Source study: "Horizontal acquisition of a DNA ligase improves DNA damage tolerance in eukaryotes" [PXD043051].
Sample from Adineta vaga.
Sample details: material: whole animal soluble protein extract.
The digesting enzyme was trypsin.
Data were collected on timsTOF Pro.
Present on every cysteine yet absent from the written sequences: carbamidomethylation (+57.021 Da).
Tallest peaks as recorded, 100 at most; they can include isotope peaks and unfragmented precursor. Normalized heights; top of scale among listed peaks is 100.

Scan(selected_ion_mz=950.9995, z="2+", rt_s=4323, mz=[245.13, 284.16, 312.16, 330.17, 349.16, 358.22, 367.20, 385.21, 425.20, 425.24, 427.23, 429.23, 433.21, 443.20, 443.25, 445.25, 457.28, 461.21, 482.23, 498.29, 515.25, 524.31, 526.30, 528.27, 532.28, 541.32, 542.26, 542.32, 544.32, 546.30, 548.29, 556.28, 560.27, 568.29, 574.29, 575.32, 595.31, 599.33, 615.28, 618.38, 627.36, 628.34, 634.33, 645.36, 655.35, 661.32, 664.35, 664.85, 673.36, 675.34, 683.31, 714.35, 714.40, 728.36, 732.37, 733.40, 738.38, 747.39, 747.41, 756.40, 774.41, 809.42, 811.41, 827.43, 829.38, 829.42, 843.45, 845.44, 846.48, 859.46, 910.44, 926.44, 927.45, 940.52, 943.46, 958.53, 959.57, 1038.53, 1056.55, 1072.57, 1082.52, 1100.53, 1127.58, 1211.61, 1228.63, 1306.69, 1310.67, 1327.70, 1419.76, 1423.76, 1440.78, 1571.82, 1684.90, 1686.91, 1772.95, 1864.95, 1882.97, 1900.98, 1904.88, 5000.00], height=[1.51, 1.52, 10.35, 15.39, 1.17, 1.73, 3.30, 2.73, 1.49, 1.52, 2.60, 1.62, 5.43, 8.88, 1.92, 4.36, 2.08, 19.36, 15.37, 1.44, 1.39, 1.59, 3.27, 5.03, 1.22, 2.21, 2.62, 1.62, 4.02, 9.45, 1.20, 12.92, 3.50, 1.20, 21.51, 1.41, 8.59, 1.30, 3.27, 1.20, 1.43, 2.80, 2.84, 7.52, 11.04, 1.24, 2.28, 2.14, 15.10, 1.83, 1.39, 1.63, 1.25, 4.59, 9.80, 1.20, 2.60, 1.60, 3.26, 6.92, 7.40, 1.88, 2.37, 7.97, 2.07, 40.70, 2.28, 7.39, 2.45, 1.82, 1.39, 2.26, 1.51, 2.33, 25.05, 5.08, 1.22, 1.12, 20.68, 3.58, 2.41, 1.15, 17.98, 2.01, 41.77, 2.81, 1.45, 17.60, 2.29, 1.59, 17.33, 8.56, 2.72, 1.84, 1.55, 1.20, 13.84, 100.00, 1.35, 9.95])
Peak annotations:
- y3 +YDK, 425.20
- y4 +G, 482.23
- y5 +I, 595.31
- y6 +H, 732.37
- y7 +P, 829.42
- y8 +N, 943.46
- y9 +L, 1056.55
- y10 +A, 1127.58
- y11 +T, 1228.63
- y12 +V, 1327.70
- y12 2+, 664.35
- y13 +L, 1440.78
- y14 +M, 1571.82
- y15 +L, 1684.90
- b3 +ESL, 330.17
- b4 +M, 461.21
- b5 +L, 574.29
- b6 +V, 673.36
- b7 +T, 774.41
- b8 +A, 845.44
- b9 +L, 958.53
- b10 +N, 1072.57
- b12 +PH, 1306.69
- b13 +I, 1419.76
- y7-H2O, 811.41
- y8-NH3, 926.44
- y11-NH3, 1211.61
- y12-NH3, 1310.67
- y13-NH3, 1423.76
- b3-H2O, 312.16
- b4-H2O, 443.20
- b5-H2O, 556.28
- b6-H2O, 655.35
- b7-H2O, 756.40
- b8-H2O, 827.43
- b9-H2O, 940.52
- a4, 433.21
- a5, 546.30
- a6, 645.36
- precursor, 1900.98
- int. LM, 245.13
- int. NPH, 349.16
- int. LML, 358.22
- int. SLML, 445.25
- int. LMLV, 457.28
- int. PHIGY, 568.29
- int. PHIGYD, 683.31
- y12 2+ isotope, 664.85
- y8-NH3 isotope, 927.45
Putative IDs:
  ESLMLVTALNPHIGYDK, probability 99%
Molecular formula: C85H137N21O26S
Mass error: +4.2 ppm
Bond coverage: 13 of 16
Order not shown by the fragments: E1-S2, Y15-K17